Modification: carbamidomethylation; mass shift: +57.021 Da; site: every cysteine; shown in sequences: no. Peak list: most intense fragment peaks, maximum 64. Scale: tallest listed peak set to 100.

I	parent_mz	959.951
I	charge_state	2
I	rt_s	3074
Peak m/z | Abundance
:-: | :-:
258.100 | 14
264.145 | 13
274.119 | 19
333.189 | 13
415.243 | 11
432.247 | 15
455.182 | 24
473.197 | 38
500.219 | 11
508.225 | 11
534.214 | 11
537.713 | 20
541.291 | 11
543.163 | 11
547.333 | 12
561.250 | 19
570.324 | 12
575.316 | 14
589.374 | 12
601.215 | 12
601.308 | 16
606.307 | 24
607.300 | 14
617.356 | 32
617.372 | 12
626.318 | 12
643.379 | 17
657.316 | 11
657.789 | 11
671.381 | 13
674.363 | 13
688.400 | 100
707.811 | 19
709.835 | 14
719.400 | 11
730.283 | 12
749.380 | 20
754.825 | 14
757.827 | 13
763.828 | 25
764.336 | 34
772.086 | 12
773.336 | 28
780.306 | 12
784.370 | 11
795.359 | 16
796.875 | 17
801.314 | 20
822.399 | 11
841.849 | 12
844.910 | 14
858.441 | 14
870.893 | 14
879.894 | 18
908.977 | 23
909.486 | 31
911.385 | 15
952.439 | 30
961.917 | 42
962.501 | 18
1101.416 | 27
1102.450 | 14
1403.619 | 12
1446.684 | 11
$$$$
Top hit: EQSQPCADNAVLSSGLTAA 90%
Matched intensity: 16%
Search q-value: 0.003
Protein match: Casein kinase II subunit alpha' (CSNK2A2, P19784)
Position in protein: 331-349
Organism: Homo sapiens
Termini: one end was not made by the enzyme
Order not shown by the fragments: E1-Q4, P5-C6, D8-A10, G15-A19
Ions assigned: b4 = 473.20; b10 = 1101.42; y7 = 606.31; b4-H2O = 455.18; b7 = 801.31; y5 = 432.25; b6 = 730.28; y8 = 719.40; y15 = 1446.68

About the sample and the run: Source species: Homo sapiens. Sample conditions: material: esophagogastric junction tissue. The peptides result from digestion with trypsin. The instrument used was autoflex.